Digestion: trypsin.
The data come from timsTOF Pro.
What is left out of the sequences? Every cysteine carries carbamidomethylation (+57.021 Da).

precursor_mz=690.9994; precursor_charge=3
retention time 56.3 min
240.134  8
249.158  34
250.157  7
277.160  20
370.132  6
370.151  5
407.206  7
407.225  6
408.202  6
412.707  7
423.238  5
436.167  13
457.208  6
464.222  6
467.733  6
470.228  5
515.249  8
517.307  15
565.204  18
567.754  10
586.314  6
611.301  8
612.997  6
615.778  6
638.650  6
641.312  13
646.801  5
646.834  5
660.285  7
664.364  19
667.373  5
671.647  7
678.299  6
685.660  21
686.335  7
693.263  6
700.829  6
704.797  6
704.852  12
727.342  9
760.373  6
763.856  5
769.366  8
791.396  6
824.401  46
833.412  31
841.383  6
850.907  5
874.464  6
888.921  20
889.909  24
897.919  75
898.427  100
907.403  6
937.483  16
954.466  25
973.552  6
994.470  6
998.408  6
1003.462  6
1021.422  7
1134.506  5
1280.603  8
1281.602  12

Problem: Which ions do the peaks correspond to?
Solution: a2 (249.158), b2 (277.160), y6(2+) (412.707), int CFQ (436.167), int EKEQ (515.249), y4 (517.307), b9(2+) (567.754), b10-17(2+) (615.778), y5 (664.364), y12(2+) (769.366), b6 (791.396), y6 (824.401), y13(2+) (833.412), y14-18(2+) (888.921), y14(2+) (897.919), y14(2+) M+1 (898.427), y7 (937.483), y15(2+) (954.466), b8 (1003.462), b9 (1134.506), y10 (1280.603)

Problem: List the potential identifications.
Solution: YIEKEQPDMICFQELK
Probability: 99%

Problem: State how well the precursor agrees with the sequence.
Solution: We calculate m/z 691.0007, so the error is -1.8 ppm.